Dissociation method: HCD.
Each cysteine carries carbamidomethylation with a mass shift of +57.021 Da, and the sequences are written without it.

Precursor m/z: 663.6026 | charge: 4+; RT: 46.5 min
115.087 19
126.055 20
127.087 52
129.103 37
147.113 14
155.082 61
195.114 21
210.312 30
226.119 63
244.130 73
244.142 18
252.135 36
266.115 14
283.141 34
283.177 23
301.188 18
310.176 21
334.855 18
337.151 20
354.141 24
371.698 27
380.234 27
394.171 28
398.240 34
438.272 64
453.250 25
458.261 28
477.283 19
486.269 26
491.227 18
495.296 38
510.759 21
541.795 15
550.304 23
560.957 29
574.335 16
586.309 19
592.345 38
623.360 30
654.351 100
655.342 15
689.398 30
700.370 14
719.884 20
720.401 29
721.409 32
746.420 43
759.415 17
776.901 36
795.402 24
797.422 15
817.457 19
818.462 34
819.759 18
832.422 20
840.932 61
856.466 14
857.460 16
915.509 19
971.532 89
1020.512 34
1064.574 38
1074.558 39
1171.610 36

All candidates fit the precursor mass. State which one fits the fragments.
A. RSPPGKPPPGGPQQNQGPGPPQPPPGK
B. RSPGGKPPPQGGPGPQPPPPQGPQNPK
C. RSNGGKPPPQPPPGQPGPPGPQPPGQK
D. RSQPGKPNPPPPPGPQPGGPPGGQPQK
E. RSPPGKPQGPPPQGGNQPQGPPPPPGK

Candidate E. Matched b and y ions stand at 13 for A, 7 for B, 6 for C, 3 for D and 18 for E.

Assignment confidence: confident
Matched peaks: y1-H2O at 129.103 | y1 at 147.113 | b2 at 244.142 | int(PPG) at 252.135 | int(PQG) at 283.141 | y3-H2O at 283.177 | y3 at 301.188 | b10+++ at 334.855 | y4 at 398.240 | b9++ at 453.250 | int(PPGKP) at 477.283 | y10++ at 486.269 | y5 at 495.296 | b11-NH3++ at 541.795 | b11++ at 550.304 | b17+++ at 560.957 | y6 at 592.345 | b6 at 623.360 | b13-NH3++ at 654.351 | y7 at 689.398 | b15++ at 719.884 | y8 at 746.420 | b16++ at 776.901 | b17++ at 840.932 | y10 at 971.532